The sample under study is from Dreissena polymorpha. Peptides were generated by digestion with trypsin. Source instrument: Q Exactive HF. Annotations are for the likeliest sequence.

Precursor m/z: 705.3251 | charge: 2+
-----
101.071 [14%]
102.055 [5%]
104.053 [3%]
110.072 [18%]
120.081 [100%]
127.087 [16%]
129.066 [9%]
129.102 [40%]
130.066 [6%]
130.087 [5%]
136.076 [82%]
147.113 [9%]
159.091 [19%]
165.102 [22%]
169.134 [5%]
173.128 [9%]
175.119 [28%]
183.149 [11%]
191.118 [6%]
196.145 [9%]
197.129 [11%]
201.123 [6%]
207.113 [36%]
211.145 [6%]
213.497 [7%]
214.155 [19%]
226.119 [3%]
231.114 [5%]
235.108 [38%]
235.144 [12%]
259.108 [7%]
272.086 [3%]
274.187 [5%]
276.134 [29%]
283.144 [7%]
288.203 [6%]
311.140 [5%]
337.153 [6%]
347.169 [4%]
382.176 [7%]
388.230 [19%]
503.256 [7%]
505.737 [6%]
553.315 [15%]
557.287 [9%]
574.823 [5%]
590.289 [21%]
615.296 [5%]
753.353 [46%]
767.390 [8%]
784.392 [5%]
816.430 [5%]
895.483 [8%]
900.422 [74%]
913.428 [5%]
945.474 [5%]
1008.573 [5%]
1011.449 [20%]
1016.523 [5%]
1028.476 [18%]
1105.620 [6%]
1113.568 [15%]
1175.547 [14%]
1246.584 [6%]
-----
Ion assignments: {"175.119": "y1", "274.187": "y2", "388.230": "y3", "503.256": "y4", "590.289": "y5", "753.353": "y6", "900.422": "y7", "1028.476": "y8", "1175.547": "y9", "1246.584": "y10", "235.108": "b2", "382.176": "b3", "1011.449": "y8-NH3", "505.737": "y8-H2O^2+", "207.113": "a2", "276.134": "internal FQ", "283.144": "internal FY-CO", "311.140": "internal FY", "347.169": "internal AFQ", "101.071": "imm(Q)", "120.081": "imm(F)", "136.076": "imm(Y)"}
Peptide: YAFQFYSDNVR, 0.99
Elemental formula: C66H88N16O19
Mass error: -3.9 ppm
Matched intensity: 60%
Backbone bonds with an ion: 10 of 10
Source protein: UspA domain-containing protein (DPMN_016795, A0A9D4S5V4)
Residues: 24-34
Species: Dreissena polymorpha
Observed mass: 1408.636 Da